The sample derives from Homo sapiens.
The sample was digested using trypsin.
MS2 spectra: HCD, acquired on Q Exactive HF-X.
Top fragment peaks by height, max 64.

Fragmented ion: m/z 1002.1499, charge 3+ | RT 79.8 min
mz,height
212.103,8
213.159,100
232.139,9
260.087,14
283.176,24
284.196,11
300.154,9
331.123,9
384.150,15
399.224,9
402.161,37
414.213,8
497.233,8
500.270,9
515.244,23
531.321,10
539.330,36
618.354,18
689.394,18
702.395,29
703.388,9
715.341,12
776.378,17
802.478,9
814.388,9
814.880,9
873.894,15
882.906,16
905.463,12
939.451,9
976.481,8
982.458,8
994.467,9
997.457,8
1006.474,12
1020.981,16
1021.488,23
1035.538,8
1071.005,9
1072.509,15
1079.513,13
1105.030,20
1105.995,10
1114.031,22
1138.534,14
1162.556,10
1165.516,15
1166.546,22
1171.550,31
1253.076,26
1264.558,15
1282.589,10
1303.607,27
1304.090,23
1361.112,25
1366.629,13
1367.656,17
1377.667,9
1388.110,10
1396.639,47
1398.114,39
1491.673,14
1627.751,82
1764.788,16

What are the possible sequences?
VLADTYDSVYLHPNSYSCACLASGSVLR [probable, 90%]

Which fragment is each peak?
212.103 is int(PN), 213.159 is b2, 284.196 is b3, 300.154 is int(LAD), 399.224 is b4, 414.213 is int(YLH), 500.270 is b5, 531.321 is y5, 618.354 is y6, 689.394 is y7, 802.478 is y8, 814.388 is y16++, 873.894 is y17-H2O++, 882.906 is y17++, 939.451 is y18++, 1020.981 is y19++, 1021.488 is y19++ M+1, 1105.030 is y21-H2O++, 1114.031 is y21++, 1162.556 is y22-H2O++, 1166.546 is y12, 1171.550 is y22++, 1253.076 is y23++, 1303.607 is y24++, 1361.112 is y25++, 1377.667 is b12, 1388.110 is y26-NH3++, 1396.639 is y26++, 1627.751 is y16, 1764.788 is y17

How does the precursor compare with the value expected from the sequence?
Theory gives m/z 1002.1442; the error is then +5.7 ppm.